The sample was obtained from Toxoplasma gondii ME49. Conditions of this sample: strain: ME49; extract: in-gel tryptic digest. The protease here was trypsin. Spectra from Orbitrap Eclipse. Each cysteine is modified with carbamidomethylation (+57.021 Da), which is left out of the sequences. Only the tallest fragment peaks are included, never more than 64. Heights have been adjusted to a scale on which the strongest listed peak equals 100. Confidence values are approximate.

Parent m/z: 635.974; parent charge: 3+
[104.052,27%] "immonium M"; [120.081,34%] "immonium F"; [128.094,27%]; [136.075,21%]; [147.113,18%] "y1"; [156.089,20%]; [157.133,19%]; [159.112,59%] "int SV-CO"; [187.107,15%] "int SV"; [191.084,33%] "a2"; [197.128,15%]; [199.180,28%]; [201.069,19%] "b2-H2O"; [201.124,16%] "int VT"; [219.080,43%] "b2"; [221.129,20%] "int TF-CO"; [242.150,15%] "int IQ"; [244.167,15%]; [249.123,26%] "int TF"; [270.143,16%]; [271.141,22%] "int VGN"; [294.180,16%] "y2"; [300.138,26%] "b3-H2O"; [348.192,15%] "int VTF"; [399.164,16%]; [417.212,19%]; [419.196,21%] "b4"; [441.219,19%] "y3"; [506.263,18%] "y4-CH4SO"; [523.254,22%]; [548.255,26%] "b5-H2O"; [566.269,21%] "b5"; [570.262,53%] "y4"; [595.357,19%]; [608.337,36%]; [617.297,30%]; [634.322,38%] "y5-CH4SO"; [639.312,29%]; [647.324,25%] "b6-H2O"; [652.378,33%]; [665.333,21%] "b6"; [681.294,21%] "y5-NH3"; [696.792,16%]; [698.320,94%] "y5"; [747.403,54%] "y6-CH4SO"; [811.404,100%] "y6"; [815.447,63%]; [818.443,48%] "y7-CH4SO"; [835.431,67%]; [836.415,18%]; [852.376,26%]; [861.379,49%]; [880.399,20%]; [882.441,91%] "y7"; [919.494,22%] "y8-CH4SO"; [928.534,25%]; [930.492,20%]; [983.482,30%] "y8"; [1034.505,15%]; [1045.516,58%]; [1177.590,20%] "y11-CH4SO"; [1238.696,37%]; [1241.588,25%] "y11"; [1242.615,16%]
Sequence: MSVTFVGNSTAIQEM[Oxidation]FK
Confidence: secure
Modifications: oxidation on M15 | Molecular formula: C83H132N20O27S2 | Monoisotopic mass: 1904.9012 Da | Matched intensity: 59% | Backbone bonds with an ion: 12 of 16 | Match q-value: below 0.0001 | From protein: Tubulin beta chain (P10878) | Protein positions: 363-379 | Measured neutral mass: 1904.900 Da | Residues whose order the peaks leave open: M1-S2, V3-T4, G7-S9